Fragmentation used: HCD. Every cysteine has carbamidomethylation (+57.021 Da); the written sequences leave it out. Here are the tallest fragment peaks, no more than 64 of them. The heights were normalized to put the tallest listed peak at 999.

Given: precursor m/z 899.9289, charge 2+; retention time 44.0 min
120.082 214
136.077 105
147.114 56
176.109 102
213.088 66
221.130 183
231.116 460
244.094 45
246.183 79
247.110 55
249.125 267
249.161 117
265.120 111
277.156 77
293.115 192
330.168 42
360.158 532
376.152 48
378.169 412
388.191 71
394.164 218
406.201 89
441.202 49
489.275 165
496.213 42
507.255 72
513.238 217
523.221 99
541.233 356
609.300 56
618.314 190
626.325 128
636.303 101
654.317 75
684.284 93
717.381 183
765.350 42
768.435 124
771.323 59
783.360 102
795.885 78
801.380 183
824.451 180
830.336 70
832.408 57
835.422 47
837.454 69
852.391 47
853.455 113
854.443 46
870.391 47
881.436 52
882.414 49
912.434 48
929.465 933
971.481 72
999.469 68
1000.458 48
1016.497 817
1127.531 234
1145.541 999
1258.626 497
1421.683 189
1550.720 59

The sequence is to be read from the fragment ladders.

Given a precursor m/z of 899.9289 and a charge of 2+, the neutral mass equals 1797.843 Da.

We read the y series from the C-terminus, starting from water plus a proton (19.018):
y1 147.114: +128.096 = K
y2 246.183: +99.069 = V
y4 489.275: +243.092 = a mass that would fit D + Q, or E + N, or G + W
y5 618.314: +129.039 = E
y6 717.381: +99.067 = V
y7 832.408: +115.027 = D
y8 929.465: +97.057 = P
y9 1016.497: +87.032 = S
y10 1145.541: +129.044 = E
y11 1258.626: +113.085 = L/I
y12 1421.683: +163.057 = Y
y13 1550.720: +129.037 = E
From the final y ion to the full peptide (MH+): 248.13 = a mass that would fit F + T

For the b series, read from the N-terminus and start from a proton (1.007):
b2 249.125: +248.118 = a mass that would fit F + T
b3 378.169: +129.044 = E
b4 541.233: +163.064 = Y
b5 654.317: +113.084 = L/I
b6 783.360: +129.043 = E
b7 870.391: +87.031 = S

Together the steps give {248.118}EYLESPDVE{243.092}VK, with each open stretch written as its mass. L stands for leucine or isoleucine, which have the same mass.

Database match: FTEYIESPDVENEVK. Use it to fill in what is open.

FT accounts for the 248.118 gap (calc. 248.116).
NE accounts for the 243.092 gap (calc. 243.086).
Whole peptide: calculated 1797.831 Da, measured 1797.843.

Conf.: 0.99
Assignments:
* 147.114 = y1
* 246.183 = y2
* 489.275 = y4
* 618.314 = y5
* 717.381 = y6
* 832.408 = y7
* 929.465 = y8
* 1016.497 = y9
* 1145.541 = y10
* 1258.626 = y11
* 1421.683 = y12
* 1550.720 = y13
* 249.125 = b2
* 378.169 = b3
* 541.233 = b4
* 654.317 = b5
* 783.360 = b6
* 870.391 = b7
* 912.434 = y8-NH3
* 999.469 = y9-NH3
* 1127.531 = y10-H2O
* 231.116 = b2-H2O
* 360.158 = b3-H2O
* 523.221 = b4-H2O
* 636.303 = b5-H2O
* 765.350 = b6-H2O
* 852.391 = b7-H2O
* 221.130 = a2
* 513.238 = a4
* 626.325 = a5
* 213.088 = internal PD
* 244.094 = internal EN
* 249.161 = internal YI-CO
* 265.120 = internal EY-CO
* 277.156 = internal YI
* 293.115 = internal EY
* 330.168 = internal IES
* 376.152 = internal TEY-H2O
* 388.191 = internal EYI-H2O
* 394.164 = internal TEY
* 406.201 = internal EYI
* 441.202 = internal PDVE
* 684.284 = internal PDVENE
* 120.082 = immonium F
* 136.077 = immonium Y